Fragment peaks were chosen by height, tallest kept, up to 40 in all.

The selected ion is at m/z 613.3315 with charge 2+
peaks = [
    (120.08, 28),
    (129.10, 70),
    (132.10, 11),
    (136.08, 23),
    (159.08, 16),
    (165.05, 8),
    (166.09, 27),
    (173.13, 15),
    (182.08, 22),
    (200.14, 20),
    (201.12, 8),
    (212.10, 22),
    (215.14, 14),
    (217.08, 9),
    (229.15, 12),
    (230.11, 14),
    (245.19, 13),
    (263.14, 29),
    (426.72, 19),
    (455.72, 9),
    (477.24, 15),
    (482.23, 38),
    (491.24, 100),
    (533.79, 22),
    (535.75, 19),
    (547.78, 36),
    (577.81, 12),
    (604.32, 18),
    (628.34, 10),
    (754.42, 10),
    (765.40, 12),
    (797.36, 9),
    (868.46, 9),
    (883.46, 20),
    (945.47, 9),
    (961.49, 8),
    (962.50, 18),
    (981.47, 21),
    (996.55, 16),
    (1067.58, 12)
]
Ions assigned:
* 132.10 = y1
* 245.19 = y2
* 754.42 = y6
* 883.46 = y7
* 996.55 = y8
* 1067.58 = y9
* 577.81 = y10(2+)
* 159.08 = b2
* 230.11 = b3
* 628.34 = b6
* 765.40 = b7
* 426.72 = b8(2+)
* 981.47 = b9
* 491.24 = b9(2+)
* 547.78 = b10(2+)
* 212.10 = b3-H2O
* 482.23 = b9-H2O(2+)
* 604.32 = precursor-H2O(2+)
* 217.08 = int SE
Match: ASALERHSELL
Estimated probability: 99%
Other possibilities: none found
Modifications: none | Formula: C52H88N16O18 | Error: +1.8 ppm | Bonds covered: 10 of 10 | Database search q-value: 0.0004 | Species: Homo sapiens

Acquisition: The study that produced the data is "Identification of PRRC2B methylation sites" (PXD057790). organism=Homo sapiens. Conditions of this sample: strain: HEK 293T; extract: chymotrypsin digest. enzyme=chymotrypsin. The instrument was Q Exactive, and the fragmentation method was HCD.